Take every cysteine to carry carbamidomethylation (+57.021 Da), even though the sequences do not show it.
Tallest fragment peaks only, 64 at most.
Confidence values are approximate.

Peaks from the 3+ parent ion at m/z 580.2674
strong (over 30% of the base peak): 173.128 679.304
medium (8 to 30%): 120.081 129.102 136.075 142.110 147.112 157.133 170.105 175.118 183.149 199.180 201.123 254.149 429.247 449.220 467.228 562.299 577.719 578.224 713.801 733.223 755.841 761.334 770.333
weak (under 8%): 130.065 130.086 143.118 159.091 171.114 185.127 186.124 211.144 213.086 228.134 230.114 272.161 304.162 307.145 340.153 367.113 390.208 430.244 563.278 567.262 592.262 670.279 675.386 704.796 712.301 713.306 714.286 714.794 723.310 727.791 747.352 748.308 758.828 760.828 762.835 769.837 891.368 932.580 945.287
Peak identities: 136.075 (imm. Y) | 157.133 (internal-AI-28) | 173.128 (a2) | 175.118 (y1) | 183.149 (internal-IP-28) | 185.127 (internal-AI) | 201.123 (b2) | 211.144 (internal-IP) | 213.086 (internal-PD) | 254.149 (internal-LSA-18) | 272.161 (internal-LSA) | 304.162 (y2) | 340.153 (y5^2+) | 467.228 (y3) | 577.719 (y9^2+) | 679.304 (y5) | 760.828 (y13-18^2+) | 769.837 (y13^2+)
Proposed peptide: SLLSAIPLPDPDYER, carrying an iron(III) ion in place of three protons (+52.911 Da) at an undetermined site 90%

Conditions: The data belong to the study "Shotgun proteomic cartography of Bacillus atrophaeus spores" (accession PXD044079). Source organism: Bacillus atrophaeus ATCC 9372. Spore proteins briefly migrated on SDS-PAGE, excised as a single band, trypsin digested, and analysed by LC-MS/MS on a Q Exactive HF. Conditions of this sample: strain: ATCC 9372; material: spores; extract: SDS-PAGE single band, trypsin digest. The peptides come from proteins digested with trypsin. Which instrument? Q Exactive HF.